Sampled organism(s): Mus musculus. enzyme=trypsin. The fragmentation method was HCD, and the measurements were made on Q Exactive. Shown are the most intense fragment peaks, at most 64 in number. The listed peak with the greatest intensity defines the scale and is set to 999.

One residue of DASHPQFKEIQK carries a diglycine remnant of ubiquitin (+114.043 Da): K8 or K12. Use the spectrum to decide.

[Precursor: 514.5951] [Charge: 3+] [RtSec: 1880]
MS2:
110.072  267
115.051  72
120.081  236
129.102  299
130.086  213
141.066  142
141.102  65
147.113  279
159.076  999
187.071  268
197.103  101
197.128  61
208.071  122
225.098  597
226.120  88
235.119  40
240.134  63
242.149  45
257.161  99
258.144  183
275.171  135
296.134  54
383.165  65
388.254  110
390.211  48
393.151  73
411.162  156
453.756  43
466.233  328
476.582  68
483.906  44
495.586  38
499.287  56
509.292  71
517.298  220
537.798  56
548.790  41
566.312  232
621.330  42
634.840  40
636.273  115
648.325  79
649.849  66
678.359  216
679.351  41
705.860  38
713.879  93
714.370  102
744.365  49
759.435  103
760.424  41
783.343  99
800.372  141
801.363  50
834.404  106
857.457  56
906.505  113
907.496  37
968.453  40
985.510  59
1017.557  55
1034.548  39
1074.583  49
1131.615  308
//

Localization to K8 is in line with y1 at 147.113, y2 at 275.171 and y4 at 517.298; localization to K12 is not. The modification sits at K8, so the peptide is DASHPQFK(+114.04)EIQK.

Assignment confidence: 0.99
Identified fragments:
ion	m/z
H immonium	110.072
F immonium	120.081
y1-H2O	129.102
y1-NH3	130.086
y1	147.113
a2	159.076
b2	187.071
internal SH-CO	197.103
internal SH	225.098
internal PQ	226.120
internal HP	235.119
internal IQ	242.149
y2-H2O	257.161
y2-NH3	258.144
y2	275.171
internal ASH	296.134
b7-H2O++	383.165
y3	388.254
internal FK(+114.04)	390.211
b4-H2O	393.151
b4	411.162
y6++	453.756
y4-H2O	499.287
y4	517.298
y8++	566.312
y9++	634.840
b6	636.273
y10++	678.359
y11++	713.879
internal PQFK(+114.04)E	744.365
y5	759.435
b7	783.343
internal PQFK(+114.04)EI	857.457
y6	906.505
y8	1131.615